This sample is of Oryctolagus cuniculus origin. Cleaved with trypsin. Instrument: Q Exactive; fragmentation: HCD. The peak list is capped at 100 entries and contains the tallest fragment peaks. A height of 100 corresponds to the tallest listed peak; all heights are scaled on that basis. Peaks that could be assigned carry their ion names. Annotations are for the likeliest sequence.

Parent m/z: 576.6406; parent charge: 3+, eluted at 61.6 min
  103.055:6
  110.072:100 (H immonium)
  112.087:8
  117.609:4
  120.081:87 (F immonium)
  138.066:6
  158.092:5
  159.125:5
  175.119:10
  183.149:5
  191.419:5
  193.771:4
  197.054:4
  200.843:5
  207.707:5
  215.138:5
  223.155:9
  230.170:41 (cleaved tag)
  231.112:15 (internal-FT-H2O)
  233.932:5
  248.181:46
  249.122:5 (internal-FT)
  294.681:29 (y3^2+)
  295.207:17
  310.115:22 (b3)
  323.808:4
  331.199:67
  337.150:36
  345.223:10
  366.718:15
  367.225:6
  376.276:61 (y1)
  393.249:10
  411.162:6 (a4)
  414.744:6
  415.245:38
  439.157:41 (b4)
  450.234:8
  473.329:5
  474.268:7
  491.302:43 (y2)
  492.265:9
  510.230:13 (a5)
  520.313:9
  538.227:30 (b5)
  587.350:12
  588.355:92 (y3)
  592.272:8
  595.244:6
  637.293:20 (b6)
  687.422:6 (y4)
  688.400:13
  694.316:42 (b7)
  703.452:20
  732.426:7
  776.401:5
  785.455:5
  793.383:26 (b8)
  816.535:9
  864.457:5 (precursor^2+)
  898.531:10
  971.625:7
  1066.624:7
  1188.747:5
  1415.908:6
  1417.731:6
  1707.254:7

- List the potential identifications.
  DGHEVVGVFTVPDK[TMT6plex], probability 90%